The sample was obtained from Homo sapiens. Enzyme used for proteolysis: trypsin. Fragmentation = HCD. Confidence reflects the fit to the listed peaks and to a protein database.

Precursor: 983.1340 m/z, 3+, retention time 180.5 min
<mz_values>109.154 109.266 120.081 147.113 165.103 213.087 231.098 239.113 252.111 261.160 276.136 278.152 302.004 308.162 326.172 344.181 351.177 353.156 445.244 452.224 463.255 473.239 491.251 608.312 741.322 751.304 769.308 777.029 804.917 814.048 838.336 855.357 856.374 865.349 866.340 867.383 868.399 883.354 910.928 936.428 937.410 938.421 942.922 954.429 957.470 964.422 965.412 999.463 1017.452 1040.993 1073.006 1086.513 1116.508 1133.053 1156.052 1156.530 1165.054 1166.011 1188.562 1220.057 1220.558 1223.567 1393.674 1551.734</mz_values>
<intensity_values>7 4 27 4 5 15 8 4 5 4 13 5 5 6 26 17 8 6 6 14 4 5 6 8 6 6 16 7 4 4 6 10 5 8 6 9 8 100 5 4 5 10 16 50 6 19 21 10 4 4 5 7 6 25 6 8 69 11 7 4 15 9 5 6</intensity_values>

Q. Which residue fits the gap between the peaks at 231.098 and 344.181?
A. The separation is 113.083, consistent with leucine or isoleucine (L/I) at residue mass 113.084.

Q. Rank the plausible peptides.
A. ETLFQPSFIGM(ox)ESAGIHETTYNSIMK, probability 0.99

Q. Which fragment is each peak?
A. immonium F = 120.081, y_1+ = 147.113, b_2-H2O+ = 213.087, b_2+ = 231.098, y_2+ = 278.152, b_3-H2O+ = 326.172, b_3+ = 344.181, int. PSFI = 445.244, a_4+ = 463.255, b_4-H2O+ = 473.239, b_4+ = 491.251, y_17-CH4SO++ = 910.928, y_17++ = 942.922, y_8+ = 957.470, y_18++ = 999.463, y_19++ = 1073.006, y_9+ = 1086.513, y_20++ = 1116.508, y_21-H2O++ = 1156.052, y_21-NH3++ = 1156.530, y_21++ = 1165.054, y_22-H2O++ = 1220.057, y_22-NH3++ = 1220.558, y_10+ = 1223.567, y_12+ = 1393.674, y_14+ = 1551.734

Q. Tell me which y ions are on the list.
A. y1, y2, y8, y9, y10, y12, y14, y17, y18, y19, y20 and y21.

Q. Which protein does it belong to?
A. Actin, alpha skeletal muscle (ACTA1, P68133), residues 261 to 286 (other genes whose proteins hold it: 3).

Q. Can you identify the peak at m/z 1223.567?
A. At m/z 1223.567: y_10+, corresponding to the last 10 residues (HETTYNSIMK), charge 1+.

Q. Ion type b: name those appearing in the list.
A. b2, b3 and b4.